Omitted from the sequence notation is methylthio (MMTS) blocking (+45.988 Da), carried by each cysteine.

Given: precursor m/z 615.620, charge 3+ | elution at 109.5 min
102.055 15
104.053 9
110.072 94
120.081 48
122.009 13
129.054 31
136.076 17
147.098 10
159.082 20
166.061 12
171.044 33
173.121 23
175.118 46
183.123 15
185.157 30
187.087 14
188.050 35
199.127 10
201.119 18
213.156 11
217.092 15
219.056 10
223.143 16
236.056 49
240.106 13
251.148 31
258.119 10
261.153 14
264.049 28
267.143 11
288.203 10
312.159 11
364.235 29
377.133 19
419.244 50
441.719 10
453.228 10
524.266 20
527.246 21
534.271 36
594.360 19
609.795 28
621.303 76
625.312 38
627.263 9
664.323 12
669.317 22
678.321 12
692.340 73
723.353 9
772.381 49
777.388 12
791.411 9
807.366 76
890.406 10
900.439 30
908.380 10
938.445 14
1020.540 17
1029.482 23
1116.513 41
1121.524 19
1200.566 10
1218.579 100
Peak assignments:
175.118: y(1) +R
288.203: y(2) +L
419.244: y(3) +M
534.271: y(4) +D
621.303: y(5) +S
692.340: y(6) +A
807.366: y(7) +D
1121.524: y(11)
1218.579: y(12) +P
609.795: y(12)^2
678.321: y(13)^2 +H
791.411: y(15)^2 +IL
264.049: b(2) +NC
377.133: b(3) +I
1200.566: y(12)-H2O
669.317: y(13)-H2O^2
908.380: b(9)-NH3
236.056: a(2)
251.148: int LH
364.235: int ILH
527.246: int PGGSLD
104.053: Imm-M
110.072: Imm-H
Suggested sequence: NCILHPGGSLDASDMLR
Estimated confidence: 0.99
Other possibilities: nothing close
Formula: C75H125N23O25S3
Monoisotopic mass: 1843.8379 Da
Bond coverage: 12 of 16
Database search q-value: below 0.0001
Protein: Thimet oligopeptidase (THOP1, A0A8V1A9D7)
Residues: 641-657
Order not fixed by the main ion series: N1-C2, G7-L10

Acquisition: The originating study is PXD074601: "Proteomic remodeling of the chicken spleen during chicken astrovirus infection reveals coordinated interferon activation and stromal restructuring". The sample derives from Gallus gallus. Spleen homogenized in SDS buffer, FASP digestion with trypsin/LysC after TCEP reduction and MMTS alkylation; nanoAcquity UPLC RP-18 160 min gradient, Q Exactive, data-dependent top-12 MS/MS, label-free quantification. Sample conditions: strain: specific-pathogen-free White Leghorn; material: spleen; time: 4 days post-infection. The peptides come from proteins digested with trypsin. These spectra were measured on Q Exactive.